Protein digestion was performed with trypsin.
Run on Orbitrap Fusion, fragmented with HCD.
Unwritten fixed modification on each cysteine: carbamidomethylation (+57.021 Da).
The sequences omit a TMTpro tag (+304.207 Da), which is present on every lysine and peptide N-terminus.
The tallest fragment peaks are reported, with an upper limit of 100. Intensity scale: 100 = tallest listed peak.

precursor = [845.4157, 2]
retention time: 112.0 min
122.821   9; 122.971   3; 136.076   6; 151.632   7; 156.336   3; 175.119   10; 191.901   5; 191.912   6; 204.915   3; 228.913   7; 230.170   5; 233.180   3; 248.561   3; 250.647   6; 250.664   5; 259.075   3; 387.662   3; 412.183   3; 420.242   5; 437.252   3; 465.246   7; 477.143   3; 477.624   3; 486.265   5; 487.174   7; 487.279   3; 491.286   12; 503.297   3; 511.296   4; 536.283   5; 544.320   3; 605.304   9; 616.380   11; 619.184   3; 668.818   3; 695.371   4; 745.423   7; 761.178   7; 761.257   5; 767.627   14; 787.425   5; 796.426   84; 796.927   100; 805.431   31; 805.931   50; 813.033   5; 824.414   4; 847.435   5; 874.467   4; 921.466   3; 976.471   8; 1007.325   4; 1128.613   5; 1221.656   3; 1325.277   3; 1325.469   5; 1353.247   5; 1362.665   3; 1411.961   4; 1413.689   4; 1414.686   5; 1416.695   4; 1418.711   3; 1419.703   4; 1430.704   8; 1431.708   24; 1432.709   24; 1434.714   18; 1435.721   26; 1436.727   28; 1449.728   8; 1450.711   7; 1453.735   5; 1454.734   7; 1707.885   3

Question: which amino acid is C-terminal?
R, arginine.

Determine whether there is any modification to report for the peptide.
Yes; phosphorylation on S3.

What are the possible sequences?
CAS(+79.97)LEEILSQR
Assignment confidence: 0.99

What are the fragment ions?
y1: 175.119
a1: 437.252
b1: 465.246
y4-NH3: 486.265
y4: 503.297
b2: 536.283
b3-H3PO4: 605.304
y5: 616.380
y6: 745.423
p-H3PO4^2+: 796.426
p-H3PO4^2+ isotope: 796.927
b5-H3PO4: 847.435
y7: 874.467
b6-H3PO4: 976.471

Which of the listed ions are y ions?
y1, y4, y5, y6 and y7.